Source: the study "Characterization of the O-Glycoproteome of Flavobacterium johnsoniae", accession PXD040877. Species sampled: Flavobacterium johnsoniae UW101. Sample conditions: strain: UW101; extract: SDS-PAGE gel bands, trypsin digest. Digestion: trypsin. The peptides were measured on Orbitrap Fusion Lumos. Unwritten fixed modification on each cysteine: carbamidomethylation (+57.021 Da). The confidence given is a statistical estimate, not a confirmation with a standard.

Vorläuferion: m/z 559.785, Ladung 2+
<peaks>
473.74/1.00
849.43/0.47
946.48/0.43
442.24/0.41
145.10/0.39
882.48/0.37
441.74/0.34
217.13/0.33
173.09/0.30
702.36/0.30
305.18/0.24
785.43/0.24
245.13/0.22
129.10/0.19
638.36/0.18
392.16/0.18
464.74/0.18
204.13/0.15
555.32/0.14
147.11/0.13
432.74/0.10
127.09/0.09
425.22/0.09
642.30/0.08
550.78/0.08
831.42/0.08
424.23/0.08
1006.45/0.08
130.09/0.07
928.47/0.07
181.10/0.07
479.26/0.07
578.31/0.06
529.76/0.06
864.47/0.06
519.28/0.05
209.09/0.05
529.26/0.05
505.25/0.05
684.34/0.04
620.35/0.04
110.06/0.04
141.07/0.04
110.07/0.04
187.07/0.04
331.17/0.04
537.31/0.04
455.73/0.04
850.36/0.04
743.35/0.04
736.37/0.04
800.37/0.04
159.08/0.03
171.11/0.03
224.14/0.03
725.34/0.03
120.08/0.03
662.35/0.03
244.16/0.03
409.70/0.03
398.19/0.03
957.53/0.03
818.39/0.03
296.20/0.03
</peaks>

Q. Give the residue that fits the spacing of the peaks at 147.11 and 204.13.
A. The residue matching the gap of 57.02 is glycine (G), residue mass 57.02.

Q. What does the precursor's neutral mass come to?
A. Subtract 1.00728 from the m/z and multiply the result by 2: 1117.555 Da.

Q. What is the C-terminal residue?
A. Lysine, symbol K.

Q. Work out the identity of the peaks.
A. y(8)^2 at 473.74, y(7) at 849.43, y(8) at 946.48, y(4) at 442.24, a(2) at 145.10, y(8)-CH4SO at 882.48, y(8)-CH4SO^2 at 441.74, int PF-CO at 217.13, b(2) at 173.09, y(6) at 702.36, y(3) at 305.18, y(7)-CH4SO at 785.43, int PF at 245.13, y(1)-H2O at 129.10, y(6)-CH4SO at 638.36, int PFM[+15.9949] at 392.16, y(8)-H2O^2 at 464.74, y(2) at 204.13, y(5) at 555.32, y(1) at 147.11, y(7)^2 at 425.22, int PFM[+15.9949]IH at 642.30, precursor-H2O^2 at 550.78, y(7)-H2O at 831.42, y(4)-H2O at 424.23, y(1)-NH3 at 130.09, y(8)-H2O at 928.47, int PFM[+15.9949]I at 505.25, y(6)-H2O at 684.34, int TG-H2O at 141.07, Imm-H at 110.07, y(5)-H2O at 537.31, int PFM[+15.9949]IHT at 743.35, int TG at 159.08, Imm-F at 120.08, int M[+15.9949]IH at 398.19

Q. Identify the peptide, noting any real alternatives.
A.
1) ATPFM[+15.9949]IHTGK | 0.99

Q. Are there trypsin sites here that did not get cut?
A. Missed sites: 0.

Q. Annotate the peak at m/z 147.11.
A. Identity of m/z 147.11: y(1) - the last residue (K), charge 1+.